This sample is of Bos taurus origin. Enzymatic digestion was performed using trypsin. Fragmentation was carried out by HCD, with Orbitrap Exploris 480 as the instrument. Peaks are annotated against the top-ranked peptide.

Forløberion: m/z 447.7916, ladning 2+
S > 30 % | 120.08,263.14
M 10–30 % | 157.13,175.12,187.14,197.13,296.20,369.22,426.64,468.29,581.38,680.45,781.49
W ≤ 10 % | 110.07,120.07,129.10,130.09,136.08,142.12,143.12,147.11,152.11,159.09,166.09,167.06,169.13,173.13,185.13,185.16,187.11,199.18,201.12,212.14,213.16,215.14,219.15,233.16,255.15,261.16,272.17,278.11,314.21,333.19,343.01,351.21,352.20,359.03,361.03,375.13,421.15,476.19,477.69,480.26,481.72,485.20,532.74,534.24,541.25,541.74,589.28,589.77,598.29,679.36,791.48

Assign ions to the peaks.
175.12  y1
272.17  y2
369.22  y3
468.29  y4
581.38  y5
680.45  y6
781.49  y7
215.14  b2
314.21  b3
255.15  y2-NH3
351.21  y3-H2O
352.20  y3-NH3
197.13  b2-H2O
296.20  b3-H2O
187.14  a2

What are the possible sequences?
ITVLVPPR (99%)

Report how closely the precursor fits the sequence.
Taking 447.7922 as the calculated m/z, the error equals -1.3 ppm.

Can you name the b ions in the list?
b2 and b3.

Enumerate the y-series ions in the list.
y1, y2, y3, y4, y5, y6 and y7.

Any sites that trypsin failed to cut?
None present.